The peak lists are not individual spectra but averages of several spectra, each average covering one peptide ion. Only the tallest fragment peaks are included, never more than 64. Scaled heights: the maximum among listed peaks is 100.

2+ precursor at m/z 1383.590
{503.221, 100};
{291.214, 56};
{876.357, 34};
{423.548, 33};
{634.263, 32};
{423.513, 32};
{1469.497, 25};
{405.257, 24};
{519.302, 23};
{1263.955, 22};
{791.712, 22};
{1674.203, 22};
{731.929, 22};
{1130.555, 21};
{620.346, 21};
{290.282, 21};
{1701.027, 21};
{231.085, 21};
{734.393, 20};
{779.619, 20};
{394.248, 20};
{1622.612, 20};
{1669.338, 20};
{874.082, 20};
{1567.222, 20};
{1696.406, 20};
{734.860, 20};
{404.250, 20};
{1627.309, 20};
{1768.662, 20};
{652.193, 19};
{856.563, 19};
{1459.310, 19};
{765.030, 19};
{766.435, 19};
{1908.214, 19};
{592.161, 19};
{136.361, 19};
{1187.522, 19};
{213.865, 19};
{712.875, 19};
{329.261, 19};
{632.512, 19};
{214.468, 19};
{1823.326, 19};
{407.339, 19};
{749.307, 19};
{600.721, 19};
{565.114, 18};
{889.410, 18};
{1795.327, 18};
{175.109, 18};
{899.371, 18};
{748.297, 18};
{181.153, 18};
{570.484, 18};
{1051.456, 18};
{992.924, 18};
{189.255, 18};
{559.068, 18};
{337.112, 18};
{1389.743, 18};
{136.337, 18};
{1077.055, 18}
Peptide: [+144.1021]-ENDMNQFGNSNYNNMDNTNNK[+144.1021]
Assignment confidence: fairly high
Elemental formula: C105[13C]6H168N34[15N]2O43S2; Theoretical neutral mass: 2765.1649 Da; Matched intensity: 23%; Taxon: Plasmodium falciparum
Peaks accounted for:
{503.221, 100} <b3>;
{291.214, 56} <y1>;
{876.357, 34} <b6>;
{423.548, 33} <?>;
{634.263, 32} <b4>;
{423.513, 32} <?>;
{1469.497, 25} <?>;
{405.257, 24} <y2>;
{519.302, 23} <y3>;
{1263.955, 22} <?>;
{791.712, 22} <?>;
{1674.203, 22} <?>;
{731.929, 22} <?>;
{1130.555, 21} <?>;
{620.346, 21} <y4>;
{290.282, 21} <?>;
{1701.027, 21} <?>;
{231.085, 21} <?>;
{734.393, 20} <y5>;
{779.619, 20} <?>;
{394.248, 20} <?>;
{1622.612, 20} <?>;
{1669.338, 20} <?>;
{874.082, 20} <?>;
{1567.222, 20} <?>;
{1696.406, 20} <?>;
{734.860, 20} <?>;
{404.250, 20} <?>;
{1627.309, 20} <?>;
{1768.662, 20} <?>;
{652.193, 19} <?>;
{856.563, 19} <?>;
{1459.310, 19} <?>;
{765.030, 19} <?>;
{766.435, 19} <?>;
{1908.214, 19} <?>;
{592.161, 19} <?>;
{136.361, 19} <?>;
{1187.522, 19} <?>;
{213.865, 19} <?>;
{712.875, 19} <?>;
{329.261, 19} <?>;
{632.512, 19} <?>;
{214.468, 19} <?>;
{1823.326, 19} <?>;
{407.339, 19} <?>;
{749.307, 19} <?>;
{600.721, 19} <?>;
{565.114, 18} <?>;
{889.410, 18} <?>;
{1795.327, 18} <?>;
{175.109, 18} <?>;
{899.371, 18} <?>;
{748.297, 18} <b5>;
{181.153, 18} <?>;
{570.484, 18} <?>;
{1051.456, 18} <?>;
{992.924, 18} <?>;
{189.255, 18} <?>;
{559.068, 18} <?>;
{337.112, 18} <?>;
{1389.743, 18} <?>;
{136.337, 18} <?>;
{1077.055, 18} <?>

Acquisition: Material from Plasmodium falciparum was analysed. The method of fragmentation was HCD.